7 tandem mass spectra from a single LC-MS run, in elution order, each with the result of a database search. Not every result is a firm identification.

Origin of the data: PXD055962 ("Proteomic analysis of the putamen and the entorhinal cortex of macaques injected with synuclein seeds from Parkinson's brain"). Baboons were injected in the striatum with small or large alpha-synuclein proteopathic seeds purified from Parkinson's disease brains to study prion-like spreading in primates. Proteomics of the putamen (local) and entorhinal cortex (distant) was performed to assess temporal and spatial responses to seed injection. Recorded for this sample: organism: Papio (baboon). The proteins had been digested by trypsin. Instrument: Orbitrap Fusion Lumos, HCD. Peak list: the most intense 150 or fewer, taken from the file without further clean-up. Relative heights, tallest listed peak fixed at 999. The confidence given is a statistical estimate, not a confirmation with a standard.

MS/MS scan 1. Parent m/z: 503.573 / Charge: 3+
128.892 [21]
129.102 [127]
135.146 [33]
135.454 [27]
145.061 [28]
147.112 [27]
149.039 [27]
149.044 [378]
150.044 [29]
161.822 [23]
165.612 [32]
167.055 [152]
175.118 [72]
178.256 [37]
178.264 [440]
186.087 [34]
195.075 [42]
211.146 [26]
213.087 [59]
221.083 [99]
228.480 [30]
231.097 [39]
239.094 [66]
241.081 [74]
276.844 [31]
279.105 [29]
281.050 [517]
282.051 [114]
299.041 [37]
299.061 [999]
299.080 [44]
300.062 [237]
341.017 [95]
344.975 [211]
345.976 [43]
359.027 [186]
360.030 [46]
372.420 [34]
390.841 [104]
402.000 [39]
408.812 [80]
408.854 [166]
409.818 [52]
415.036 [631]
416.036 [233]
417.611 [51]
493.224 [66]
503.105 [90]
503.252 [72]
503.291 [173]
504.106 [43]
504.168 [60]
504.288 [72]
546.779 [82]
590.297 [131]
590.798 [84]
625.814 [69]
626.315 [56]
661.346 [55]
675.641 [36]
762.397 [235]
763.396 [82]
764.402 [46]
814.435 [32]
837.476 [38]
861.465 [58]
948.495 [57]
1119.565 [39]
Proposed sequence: EEASGSSVTADEAKK
Assignment confidence: 90%
Backbone bonds with an ion: 8 of 14
What each peak is: 129.10 (y1-H2O), 147.11 (y1), 231.10 (a2), 241.08 (b2-H2O), 546.78 (y11 2+), 590.30 (y12 2+), 590.80 (y12 2+ isotope), 625.81 (y13 2+), 626.32 (y13 2+ isotope), 661.35 (y6), 762.40 (y7), 763.40 (y7 isotope), 764.40 (y7 2nd isotope), 861.47 (y8), 948.50 (y9)

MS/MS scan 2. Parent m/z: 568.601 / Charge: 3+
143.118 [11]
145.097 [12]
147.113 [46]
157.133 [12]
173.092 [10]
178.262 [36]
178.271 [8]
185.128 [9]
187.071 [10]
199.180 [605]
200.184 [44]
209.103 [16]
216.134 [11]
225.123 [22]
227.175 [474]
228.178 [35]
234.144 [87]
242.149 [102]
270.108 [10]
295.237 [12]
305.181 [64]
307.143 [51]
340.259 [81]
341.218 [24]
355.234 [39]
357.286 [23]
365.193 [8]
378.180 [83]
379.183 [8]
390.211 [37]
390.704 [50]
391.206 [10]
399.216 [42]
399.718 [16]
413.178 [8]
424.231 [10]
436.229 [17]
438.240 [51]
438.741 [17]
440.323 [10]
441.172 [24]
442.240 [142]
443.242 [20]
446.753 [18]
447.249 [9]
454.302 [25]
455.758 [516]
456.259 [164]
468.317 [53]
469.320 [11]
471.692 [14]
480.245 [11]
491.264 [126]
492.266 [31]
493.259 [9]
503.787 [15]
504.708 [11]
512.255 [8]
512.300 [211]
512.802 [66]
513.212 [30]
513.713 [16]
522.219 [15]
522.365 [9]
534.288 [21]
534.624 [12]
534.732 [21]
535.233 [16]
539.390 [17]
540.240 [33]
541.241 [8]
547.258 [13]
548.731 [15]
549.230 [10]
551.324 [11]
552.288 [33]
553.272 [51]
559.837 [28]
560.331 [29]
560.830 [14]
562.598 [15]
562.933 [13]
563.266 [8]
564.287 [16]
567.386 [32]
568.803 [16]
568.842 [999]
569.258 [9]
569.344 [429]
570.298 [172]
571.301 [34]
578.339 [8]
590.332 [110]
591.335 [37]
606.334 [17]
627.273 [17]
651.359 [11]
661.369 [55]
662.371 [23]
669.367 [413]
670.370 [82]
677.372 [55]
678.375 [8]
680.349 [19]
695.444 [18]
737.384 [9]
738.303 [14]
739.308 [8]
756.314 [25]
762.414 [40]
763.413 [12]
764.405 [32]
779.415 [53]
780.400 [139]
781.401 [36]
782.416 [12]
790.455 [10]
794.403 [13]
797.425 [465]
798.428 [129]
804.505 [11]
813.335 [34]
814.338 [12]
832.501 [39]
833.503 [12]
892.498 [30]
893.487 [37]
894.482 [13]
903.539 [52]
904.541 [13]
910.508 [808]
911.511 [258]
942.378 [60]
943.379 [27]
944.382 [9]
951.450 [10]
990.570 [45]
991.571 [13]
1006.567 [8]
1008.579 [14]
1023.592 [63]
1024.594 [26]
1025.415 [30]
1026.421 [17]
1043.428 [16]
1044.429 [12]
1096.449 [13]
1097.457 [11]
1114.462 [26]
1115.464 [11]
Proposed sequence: SSEHVSEGETAVLAC[Carbamidomethyl]K
Assignment confidence: 90%
Backbone bonds with an ion: 12 of 15
What each peak is: 147.11 (y1), 307.14 (y2), 378.18 (y3), 379.18 (y3 isotope), 413.18 (a4), 441.17 (b4), 471.69 (b9 2+), 491.26 (y4), 492.27 (y4 isotope), 513.21 (b10-H2O 2+), 513.71 (b10-H2O 2+ isotope), 522.22 (b10 2+), 540.24 (b5), 541.24 (b5 isotope), 548.73 (b11-H2O 2+), 549.23 (b11-H2O 2+ isotope), 562.60 (precursor-H2O 3+), 562.93 (precursor-H2O 3+ isotope), 563.27 (precursor-H2O 3+ 2nd isotope), 590.33 (y5), 591.34 (y5 isotope), 627.27 (b6), 661.37 (y6), 662.37 (y6 isotope), 738.30 (b7-H2O), 739.31 (b7-H2O isotope), 756.31 (b7), 762.41 (y7), 763.41 (y7 isotope), 813.34 (b8), 814.34 (b8 isotope), 942.38 (b9), 943.38 (b9 isotope), 944.38 (b9 2nd isotope), 1025.42 (b10-H2O), 1026.42 (b10-H2O isotope), 1043.43 (b10), 1044.43 (b10 isotope), 1096.45 (b11-H2O), 1097.46 (b11-H2O isotope), 1114.46 (b11), 1115.46 (b11 isotope)

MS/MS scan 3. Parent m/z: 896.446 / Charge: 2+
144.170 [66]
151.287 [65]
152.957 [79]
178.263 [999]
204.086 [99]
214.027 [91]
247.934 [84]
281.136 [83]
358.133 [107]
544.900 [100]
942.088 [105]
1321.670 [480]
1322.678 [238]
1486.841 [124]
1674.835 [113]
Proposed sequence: AGDNIPEEQPVAPTPTR
Assignment confidence: 60%
What each peak is: 358.13 (b4), 1321.67 (y12), 1322.68 (y12 isotope)

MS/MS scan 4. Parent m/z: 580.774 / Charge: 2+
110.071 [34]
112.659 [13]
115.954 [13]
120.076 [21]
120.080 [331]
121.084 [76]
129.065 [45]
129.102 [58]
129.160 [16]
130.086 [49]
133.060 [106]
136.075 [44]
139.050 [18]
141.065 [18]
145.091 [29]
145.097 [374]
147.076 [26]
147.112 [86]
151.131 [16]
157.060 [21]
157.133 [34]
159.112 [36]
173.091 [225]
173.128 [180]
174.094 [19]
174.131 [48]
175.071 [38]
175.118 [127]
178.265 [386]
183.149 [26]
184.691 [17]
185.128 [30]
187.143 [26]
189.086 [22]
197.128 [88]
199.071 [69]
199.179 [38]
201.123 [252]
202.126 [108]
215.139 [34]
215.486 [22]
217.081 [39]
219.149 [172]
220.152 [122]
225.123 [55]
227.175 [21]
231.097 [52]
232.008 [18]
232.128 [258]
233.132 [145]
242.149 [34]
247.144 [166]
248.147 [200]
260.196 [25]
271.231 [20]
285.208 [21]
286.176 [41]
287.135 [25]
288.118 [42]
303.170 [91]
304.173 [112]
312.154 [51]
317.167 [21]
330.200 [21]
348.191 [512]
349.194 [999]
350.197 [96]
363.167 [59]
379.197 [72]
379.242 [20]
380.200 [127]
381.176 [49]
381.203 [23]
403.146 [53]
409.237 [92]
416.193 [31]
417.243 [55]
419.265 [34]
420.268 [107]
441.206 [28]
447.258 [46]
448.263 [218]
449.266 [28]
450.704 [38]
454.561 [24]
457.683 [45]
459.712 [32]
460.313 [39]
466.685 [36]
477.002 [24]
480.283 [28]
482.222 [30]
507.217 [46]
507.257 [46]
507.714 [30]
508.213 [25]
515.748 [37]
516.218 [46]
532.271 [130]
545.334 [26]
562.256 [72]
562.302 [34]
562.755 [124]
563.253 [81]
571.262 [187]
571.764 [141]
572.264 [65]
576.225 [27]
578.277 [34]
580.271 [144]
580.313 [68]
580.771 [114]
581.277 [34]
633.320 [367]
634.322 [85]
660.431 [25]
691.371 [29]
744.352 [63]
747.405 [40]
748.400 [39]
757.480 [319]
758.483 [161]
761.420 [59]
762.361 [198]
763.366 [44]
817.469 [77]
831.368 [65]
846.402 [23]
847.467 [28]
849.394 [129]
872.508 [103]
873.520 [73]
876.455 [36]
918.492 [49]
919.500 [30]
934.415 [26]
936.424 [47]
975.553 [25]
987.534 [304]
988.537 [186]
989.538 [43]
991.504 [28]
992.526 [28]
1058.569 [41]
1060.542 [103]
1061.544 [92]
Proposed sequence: [Gln->pyro-Glu]-QLSSETDLER
Assignment confidence: 99%
Backbone bonds with an ion: 7 of 9
What each peak is: 175.12 (y1), 197.13 (a2), 225.12 (b2), 287.14 (y2-NH3), 312.15 (b3), 381.18 (b4-H2O), 416.19 (y7-H2O 2+), 417.24 (y3), 459.71 (y8-H2O 2+), 532.27 (y4), 580.77 (precursor 2+), 581.28 (precursor 2+ isotope), 633.32 (y5), 634.32 (y5 isotope), 744.35 (y6-H2O), 762.36 (y6), 763.37 (y6 isotope), 849.39 (y7), 936.42 (y8)

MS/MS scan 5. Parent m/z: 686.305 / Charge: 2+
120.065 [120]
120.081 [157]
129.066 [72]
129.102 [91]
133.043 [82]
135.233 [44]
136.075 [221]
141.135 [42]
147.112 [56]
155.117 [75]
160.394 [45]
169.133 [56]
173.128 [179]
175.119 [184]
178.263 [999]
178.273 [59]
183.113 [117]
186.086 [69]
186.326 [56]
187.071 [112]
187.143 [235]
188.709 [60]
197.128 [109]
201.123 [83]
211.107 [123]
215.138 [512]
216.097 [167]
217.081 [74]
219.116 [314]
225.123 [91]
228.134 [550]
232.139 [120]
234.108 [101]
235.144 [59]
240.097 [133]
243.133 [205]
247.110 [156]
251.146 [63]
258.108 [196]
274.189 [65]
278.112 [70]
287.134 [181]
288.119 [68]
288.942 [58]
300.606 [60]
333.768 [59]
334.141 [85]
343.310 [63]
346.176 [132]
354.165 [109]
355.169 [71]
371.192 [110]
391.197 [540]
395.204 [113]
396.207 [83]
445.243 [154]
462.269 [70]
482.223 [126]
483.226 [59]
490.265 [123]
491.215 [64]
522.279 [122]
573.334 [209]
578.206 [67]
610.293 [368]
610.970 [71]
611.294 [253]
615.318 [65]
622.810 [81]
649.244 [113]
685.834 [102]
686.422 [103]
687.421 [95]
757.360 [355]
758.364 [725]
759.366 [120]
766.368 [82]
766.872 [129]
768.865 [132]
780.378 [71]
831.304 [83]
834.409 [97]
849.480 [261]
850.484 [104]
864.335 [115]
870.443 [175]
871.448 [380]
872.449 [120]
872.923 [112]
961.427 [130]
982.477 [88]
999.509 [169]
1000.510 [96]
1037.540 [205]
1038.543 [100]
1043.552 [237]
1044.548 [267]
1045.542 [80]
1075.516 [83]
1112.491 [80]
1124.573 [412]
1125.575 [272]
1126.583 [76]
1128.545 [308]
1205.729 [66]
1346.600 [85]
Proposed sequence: LNYVFDEGEANT
Assignment confidence: 99%
Backbone bonds with an ion: 5 of 11
What each peak is: 120.07 (y1), 120.08 (imm. F), 136.08 (imm. Y), 211.11 (b2-NH3), 216.10 (y2-H2O), 217.08 (y2-NH3), 228.13 (b2), 234.11 (y2), 287.13 (y3-H2O), 288.12 (y3-NH3), 391.20 (b3), 462.27 (a4), 490.27 (b4), 864.34 (y8-H2O)

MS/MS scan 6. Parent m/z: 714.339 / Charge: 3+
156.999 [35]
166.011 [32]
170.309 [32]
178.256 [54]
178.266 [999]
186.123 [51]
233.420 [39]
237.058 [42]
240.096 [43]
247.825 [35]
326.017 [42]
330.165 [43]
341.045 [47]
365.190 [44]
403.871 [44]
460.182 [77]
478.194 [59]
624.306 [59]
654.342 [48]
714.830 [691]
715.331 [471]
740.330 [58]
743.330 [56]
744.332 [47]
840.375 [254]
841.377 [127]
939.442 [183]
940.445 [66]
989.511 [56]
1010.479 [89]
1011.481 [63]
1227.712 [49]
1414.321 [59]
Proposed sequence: QDSFPVSLEQAVTDSAMTSK
Assignment confidence: 90%
Backbone bonds with an ion: 5 of 19
What each peak is: 330.17 (int SLE), 460.18 (b4-H2O), 478.19 (b4), 624.31 (y6), 654.34 (int PVSLEQ), 743.33 (b7-H2O), 744.33 (b7-H2O isotope), 840.38 (y8), 841.38 (y8 isotope), 939.44 (y9), 940.45 (y9 isotope), 1010.48 (y10), 1011.48 (y10 isotope)

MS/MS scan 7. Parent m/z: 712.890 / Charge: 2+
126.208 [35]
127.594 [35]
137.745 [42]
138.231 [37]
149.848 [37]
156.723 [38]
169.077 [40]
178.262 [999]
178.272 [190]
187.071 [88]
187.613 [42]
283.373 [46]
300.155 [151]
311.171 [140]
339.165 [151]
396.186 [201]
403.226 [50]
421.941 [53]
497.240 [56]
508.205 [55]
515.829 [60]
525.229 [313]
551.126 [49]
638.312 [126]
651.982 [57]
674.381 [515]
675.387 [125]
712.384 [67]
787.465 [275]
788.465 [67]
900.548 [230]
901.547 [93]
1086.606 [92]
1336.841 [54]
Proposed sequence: [Gln->pyro-Glu]-QNLGELIGTLNAAK
Assignment confidence: 90%
Backbone bonds with an ion: 6 of 13
What each peak is: 187.07 (int GE), 300.16 (int LGE), 311.17 (a3), 339.17 (b3), 396.19 (b4), 403.23 (y4), 508.21 (b5-NH3), 525.23 (b5), 638.31 (b6), 674.38 (y7), 675.39 (y7 isotope), 787.47 (y8), 788.47 (y8 isotope), 900.55 (y9), 901.55 (y9 isotope), 1086.61 (y11)